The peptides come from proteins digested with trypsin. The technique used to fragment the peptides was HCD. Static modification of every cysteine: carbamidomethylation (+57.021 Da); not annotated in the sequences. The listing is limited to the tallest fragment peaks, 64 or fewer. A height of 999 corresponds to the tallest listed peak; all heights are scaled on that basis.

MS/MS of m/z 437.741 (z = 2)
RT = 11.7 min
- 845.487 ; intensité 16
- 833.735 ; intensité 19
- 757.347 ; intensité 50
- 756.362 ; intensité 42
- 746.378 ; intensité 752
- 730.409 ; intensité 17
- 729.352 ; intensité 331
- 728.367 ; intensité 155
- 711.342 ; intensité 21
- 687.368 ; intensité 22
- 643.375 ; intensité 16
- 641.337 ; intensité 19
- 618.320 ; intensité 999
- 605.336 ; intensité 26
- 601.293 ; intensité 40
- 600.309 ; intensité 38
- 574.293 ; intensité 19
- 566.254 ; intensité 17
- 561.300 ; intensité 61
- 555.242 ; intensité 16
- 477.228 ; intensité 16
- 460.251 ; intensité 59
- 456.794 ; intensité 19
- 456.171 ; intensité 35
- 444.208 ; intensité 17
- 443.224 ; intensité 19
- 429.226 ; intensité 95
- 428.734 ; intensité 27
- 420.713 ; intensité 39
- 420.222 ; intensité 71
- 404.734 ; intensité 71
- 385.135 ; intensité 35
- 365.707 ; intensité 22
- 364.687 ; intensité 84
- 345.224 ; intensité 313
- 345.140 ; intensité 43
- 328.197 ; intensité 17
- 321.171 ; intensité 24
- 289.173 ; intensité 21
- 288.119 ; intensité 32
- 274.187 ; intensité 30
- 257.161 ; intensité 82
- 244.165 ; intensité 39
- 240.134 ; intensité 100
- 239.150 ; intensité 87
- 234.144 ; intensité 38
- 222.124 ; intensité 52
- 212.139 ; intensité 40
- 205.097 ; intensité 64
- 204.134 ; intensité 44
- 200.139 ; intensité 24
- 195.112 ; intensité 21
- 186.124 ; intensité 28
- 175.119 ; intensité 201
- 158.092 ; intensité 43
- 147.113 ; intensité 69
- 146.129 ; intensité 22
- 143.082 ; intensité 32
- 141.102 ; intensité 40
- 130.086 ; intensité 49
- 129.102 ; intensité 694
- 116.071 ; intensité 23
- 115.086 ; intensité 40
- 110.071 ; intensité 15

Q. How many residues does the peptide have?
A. It has 8 residues.

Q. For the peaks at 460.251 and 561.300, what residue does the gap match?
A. Peak-to-peak difference 101.049; matches threonine (T), residue mass 101.048.

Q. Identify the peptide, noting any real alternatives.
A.
* KQGTDAVR | 99%

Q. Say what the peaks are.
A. 158.092 [y1-NH3+]; 175.119 [y1+]; 239.150 [b2-H2O+]; 240.134 [b2-NH3+]; 257.161 [b2+]; 274.187 [y2+]; 288.119 [int TDA]; 328.197 [y3-NH3+]; 345.140 [int GTDA]; 345.224 [y3+]; 364.687 [y7-H2O++]; 428.734 [prec-H2O++]; 429.226 [prec-NH3++]; 443.224 [y4-NH3+]; 460.251 [y4+]; 561.300 [y5+]; 600.309 [y6-H2O+]; 601.293 [b6+]; 618.320 [y6+]; 728.367 [y7-H2O+]; 729.352 [y7-NH3+]; 746.378 [y7+]

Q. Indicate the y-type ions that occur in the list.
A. y1, y2, y3, y4, y5, y6 and y7.